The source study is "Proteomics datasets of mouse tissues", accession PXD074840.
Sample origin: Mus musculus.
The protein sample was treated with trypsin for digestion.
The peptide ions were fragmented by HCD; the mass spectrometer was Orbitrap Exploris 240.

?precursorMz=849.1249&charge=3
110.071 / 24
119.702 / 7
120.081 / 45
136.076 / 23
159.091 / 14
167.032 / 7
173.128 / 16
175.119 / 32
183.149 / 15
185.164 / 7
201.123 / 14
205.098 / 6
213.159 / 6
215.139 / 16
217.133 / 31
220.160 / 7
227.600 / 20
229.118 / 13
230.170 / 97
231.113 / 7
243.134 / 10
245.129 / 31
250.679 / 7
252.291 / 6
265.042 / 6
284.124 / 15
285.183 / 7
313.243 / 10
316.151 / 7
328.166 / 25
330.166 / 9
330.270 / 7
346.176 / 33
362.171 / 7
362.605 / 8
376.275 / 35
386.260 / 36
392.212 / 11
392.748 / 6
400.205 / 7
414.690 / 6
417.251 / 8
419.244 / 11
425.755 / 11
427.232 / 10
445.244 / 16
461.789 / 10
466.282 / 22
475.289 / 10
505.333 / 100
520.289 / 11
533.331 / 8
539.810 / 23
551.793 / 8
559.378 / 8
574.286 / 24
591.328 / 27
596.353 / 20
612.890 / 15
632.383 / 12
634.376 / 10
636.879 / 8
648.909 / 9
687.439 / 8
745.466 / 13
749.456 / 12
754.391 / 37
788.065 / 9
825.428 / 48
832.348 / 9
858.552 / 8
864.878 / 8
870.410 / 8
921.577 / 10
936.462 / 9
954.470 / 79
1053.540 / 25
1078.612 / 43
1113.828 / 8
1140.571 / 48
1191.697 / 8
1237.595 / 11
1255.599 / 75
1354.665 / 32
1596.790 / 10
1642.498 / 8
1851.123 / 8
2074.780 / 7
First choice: FK[+229.1629]PFTVEIVDSVEAYATMLR
How sure: 99%
Theoretical neutral mass: 2544.3501 Da | Backbone bonds with an ion: 16 of 19 | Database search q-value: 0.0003 | Protein: Phosphoglucomutase-1 (Pgm1, Q9D0F9) | Position in protein: 181-200 | Protein's organism: Mus musculus | Residues whose order the peaks leave open: F1-K2, P3-F4, M18-L19
Annotated peaks: immonium F 120.081; immonium Y 136.076; int TV-CO 173.128; y1 175.119; int IV-CO 185.164; int TV 201.123; int IV 213.159; int EI-CO 215.139; int PF-CO 217.133; int VE 229.118; cleaved tag 230.170; int EI 243.134; int PF 245.129; int SVE 316.151; int PFT-H2O 328.166; int TVE 330.166; int PFT 346.176; y3 419.244; b5++ 425.755; int PFTV 445.244; b6-H2O++ 466.282; b6++ 475.289; b2 505.333; y4 520.289; b7++ 539.810; int PFTVE 574.286; y5 591.328; b8++ 596.353; b9-H2O++ 636.879; b4 749.456; y6 754.391; y7 825.428; y8-H2O 936.462; y8 954.470; y9 1053.540; b7 1078.612; y10 1140.571; b8 1191.697; y11-H2O 1237.595; y11 1255.599; y12 1354.665; y14 1596.790